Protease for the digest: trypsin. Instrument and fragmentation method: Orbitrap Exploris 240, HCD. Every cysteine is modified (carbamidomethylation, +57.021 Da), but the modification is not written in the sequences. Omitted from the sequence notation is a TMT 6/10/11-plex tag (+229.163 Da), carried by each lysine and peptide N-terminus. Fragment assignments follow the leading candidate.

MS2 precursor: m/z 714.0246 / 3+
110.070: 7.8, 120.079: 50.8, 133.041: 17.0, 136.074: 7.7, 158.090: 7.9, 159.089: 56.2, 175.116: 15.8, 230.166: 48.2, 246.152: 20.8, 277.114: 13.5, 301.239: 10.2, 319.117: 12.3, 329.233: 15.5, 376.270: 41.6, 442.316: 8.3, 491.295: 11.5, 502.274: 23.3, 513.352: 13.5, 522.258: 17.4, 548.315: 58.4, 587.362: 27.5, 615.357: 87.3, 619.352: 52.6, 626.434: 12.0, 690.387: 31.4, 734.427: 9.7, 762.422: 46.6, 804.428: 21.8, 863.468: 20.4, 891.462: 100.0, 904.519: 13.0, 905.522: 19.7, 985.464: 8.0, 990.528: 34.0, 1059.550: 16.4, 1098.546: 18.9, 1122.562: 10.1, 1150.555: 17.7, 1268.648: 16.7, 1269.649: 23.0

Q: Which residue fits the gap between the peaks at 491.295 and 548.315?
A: The observed gap, 57.020, agrees with the residue mass of glycine (G), 57.021.

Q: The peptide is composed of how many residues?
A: Residues: 16.

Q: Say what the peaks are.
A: 376.270 y1 +K; 491.295 y2 +D; 246.152 y2^2; 548.315 y3 +G; 619.352 y4 +A; 690.387 y5 +A; 804.428 y6 +N; 502.274 b4; 615.357 b5 +I; 762.422 b6 +F; 891.462 b7 +E; 990.528 b8 +V; 1150.555 b9 +C; 587.362 a5; 734.427 a6; 863.468 a7; 1122.562 a9; 277.114 int(FE); 120.079 imm(F); 133.041 imm(C(cam)); 159.089 imm(W); 230.166 intact tag

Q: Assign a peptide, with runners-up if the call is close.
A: {"GTGGIFEVCWNAAGDK": "high"}